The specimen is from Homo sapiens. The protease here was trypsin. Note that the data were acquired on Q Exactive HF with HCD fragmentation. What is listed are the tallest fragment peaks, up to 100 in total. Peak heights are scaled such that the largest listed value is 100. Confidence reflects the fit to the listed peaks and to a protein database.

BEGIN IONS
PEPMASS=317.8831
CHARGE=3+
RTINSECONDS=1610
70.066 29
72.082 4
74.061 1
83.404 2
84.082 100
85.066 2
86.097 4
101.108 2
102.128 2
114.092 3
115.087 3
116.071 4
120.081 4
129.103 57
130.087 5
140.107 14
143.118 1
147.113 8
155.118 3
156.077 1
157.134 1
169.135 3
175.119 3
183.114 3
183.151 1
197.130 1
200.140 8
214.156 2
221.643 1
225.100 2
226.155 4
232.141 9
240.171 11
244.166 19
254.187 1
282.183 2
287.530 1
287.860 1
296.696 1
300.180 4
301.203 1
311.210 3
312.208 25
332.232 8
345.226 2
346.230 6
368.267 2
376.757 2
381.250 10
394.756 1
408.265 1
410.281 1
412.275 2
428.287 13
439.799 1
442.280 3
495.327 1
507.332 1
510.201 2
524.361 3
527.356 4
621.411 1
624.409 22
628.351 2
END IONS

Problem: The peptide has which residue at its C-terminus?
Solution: That is lysine (K).

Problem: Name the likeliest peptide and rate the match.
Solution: {"KAKPVK(+56.03)PK": "90%"}

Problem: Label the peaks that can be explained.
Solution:
70.066,imm P
72.082,imm V
74.061,y1++
84.082,imm K-NH3
101.108,a1
129.103,y1-H2O
130.087,y1-NH3
147.113,y1
183.114,b2-NH3
200.140,b2
226.155,y2-H2O
244.166,y2
311.210,b3-NH3
312.208,precursor-NH3+++
346.230,b6-NH3++
376.757,y6++
381.250,internal PVK(+56.03)
394.756,b7-NH3++
408.265,b4-NH3
412.275,y7++
428.287,y3
507.332,b5-NH3
524.361,b5
527.356,y4
624.409,y5

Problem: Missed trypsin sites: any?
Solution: No cut occurred after K1, so the count is 1.

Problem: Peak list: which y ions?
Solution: y1, y2, y3, y4, y5, y6 and y7.

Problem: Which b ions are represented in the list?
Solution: b2 and b5.